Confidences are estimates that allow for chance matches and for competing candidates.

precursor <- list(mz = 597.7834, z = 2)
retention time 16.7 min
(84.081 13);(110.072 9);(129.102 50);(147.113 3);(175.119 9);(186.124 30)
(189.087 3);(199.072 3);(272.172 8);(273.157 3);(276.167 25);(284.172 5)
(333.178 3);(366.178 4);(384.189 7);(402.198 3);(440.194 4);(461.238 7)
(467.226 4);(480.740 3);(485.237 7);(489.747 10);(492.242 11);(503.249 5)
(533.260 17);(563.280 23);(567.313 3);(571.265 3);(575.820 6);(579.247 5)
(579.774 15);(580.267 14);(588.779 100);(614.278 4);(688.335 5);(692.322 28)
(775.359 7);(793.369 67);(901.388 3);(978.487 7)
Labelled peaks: {"175.12": "y1 +R", "276.17": "y2 +T", "492.24": "y4 +SE", "563.28": "y5 +A", "692.32": "y6 +E", "793.37": "y7 +T", "461.24": "y8(2+) +K", "978.49": "y9 +G", "489.75": "y9(2+)", "533.26": "y10(2+) +S", "402.20": "b4", "503.25": "b5 +T", "775.36": "y7-18", "480.74": "y9-18(2+)", "199.07": "b2-18", "384.19": "b4-18", "485.24": "b5-18", "614.28": "b6-18", "901.39": "b9-18", "189.09": "a2", "588.78": "p-18(2+)", "186.12": "internal-GK", "273.16": "internal-SGK", "84.08": "Imm-K-17"}
Putative peptide: ESGKTEASETR
Confidence in the match: high
Could also be: n/a
Modifications: none
Monoisotopic mass: 1193.5524 Da
Precursor mass error: -0.1 ppm
Share of listed intensity explained: 74%
Bond coverage: 9 of 10
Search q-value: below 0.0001
Protein: Lysine-rich nucleolar protein 1 (KNOP1, Q1ED39)
Observed mass: 1193.552 Da
Order not shown by the fragments: S8-E9

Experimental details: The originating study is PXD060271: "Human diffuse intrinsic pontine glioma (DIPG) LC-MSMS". Taxonomy: Homo sapiens. Experimental condition: material: cells; extract: anti-Flag immunoprecipitation. Enzymatic digestion was performed using trypsin. The fragmentation method was HCD, and the measurements were made on Q Exactive HF.